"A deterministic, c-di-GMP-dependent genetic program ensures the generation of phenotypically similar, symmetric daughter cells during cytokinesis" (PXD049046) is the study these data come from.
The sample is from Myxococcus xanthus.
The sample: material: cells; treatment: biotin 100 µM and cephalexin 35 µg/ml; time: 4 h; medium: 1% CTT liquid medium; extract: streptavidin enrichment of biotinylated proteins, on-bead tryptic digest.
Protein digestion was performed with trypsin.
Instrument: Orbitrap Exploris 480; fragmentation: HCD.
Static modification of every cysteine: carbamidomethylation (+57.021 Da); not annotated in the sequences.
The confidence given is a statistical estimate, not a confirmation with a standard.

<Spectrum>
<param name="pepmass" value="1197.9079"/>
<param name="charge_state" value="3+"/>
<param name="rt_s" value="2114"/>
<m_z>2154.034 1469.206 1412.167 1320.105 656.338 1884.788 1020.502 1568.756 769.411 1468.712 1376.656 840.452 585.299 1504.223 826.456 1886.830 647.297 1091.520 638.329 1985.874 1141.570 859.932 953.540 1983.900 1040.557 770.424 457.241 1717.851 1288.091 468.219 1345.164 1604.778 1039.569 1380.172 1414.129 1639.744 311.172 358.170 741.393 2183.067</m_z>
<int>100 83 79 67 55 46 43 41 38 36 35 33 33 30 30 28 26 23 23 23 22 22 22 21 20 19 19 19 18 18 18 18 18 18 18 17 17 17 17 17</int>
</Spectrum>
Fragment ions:
- 311.172: b_4-H2O
- 457.241: b_6
- 585.299: b_7
- 638.329: b_8-H2O
- 647.297: y_5
- 656.338: b_8
- 769.411: b_9
- 840.452: b_10
- 953.540: b_11
- 1020.502: y_8
- 1091.520: y_9
- 1141.570: y_10-CH4SO
- 1320.105: y_25^2
- 1376.656: y_26^2
- 1380.172: y_27-CH4SO^2
- 1412.167: y_27^2
- 1468.712: y_28^2
- 1469.206: y_28^2 M+1
- 1504.223: y_29^2
- 1639.744: y_14
- 1884.788: y_17
- 1983.900: y_18
Likeliest peptide: AVSAGAQAIALGDADVVVVGGMESMSNAPYISHTM(ox)R, probable, 90%
Chemical formula: C151H247N43O52S3 | Precursor error: -4.1 ppm | Intensity explained: 63% | Bonds covered: 12 of 35 | Residues whose order the peaks leave open: A1-A6, G12-V18, G20-M22, E23-N27, P29-I31, S32-R36